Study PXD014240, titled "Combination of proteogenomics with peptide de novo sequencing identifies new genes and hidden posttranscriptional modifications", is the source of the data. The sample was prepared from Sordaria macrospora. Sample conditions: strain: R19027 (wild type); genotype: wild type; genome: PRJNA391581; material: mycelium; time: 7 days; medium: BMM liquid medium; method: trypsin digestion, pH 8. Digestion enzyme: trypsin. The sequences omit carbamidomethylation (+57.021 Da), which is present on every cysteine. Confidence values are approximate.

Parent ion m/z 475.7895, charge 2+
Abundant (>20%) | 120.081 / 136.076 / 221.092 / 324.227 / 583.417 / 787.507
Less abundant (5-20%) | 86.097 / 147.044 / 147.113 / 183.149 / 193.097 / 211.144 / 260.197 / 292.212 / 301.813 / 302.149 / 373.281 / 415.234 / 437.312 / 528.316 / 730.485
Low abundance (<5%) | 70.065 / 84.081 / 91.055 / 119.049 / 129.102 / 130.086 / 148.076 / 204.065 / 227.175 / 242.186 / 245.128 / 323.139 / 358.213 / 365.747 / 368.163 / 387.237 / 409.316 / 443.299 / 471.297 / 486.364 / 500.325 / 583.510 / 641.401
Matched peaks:
ion	m/z
y1	147.113
y2	260.197
y3	373.281
y4	486.364
y5	583.417
y5(2+)	292.212
y6	730.485
y6(2+)	365.747
y7	787.507
b2	221.092
b3	368.163
y1-H2O	129.102
y1-NH3	130.086
y2-H2O	242.186
a2	193.097
int(PI-CO)	183.149
int(PI)	211.144
int(II)	227.175
int(FP)	245.128
int(GFP)	302.149
int(PII)	324.227
int(FPI)	358.213
int(GFPI)	415.234
int(PIII)	437.312
int(FPII)	471.297
immonium P	70.065
immonium K-NH3	84.081
immonium L/I	86.097
immonium F	120.081
immonium Y	136.076
First choice: YGFPIIIK, 0.99
Elemental formula: C49H75N9O10; Error: +0.8 ppm; Explained intensity: 89%; Cleavages seen: 7 of 7; From protein: Pyruvate carboxylase (SMACR_05967, A0A8S8ZUM7); Residues the ladder does not order: none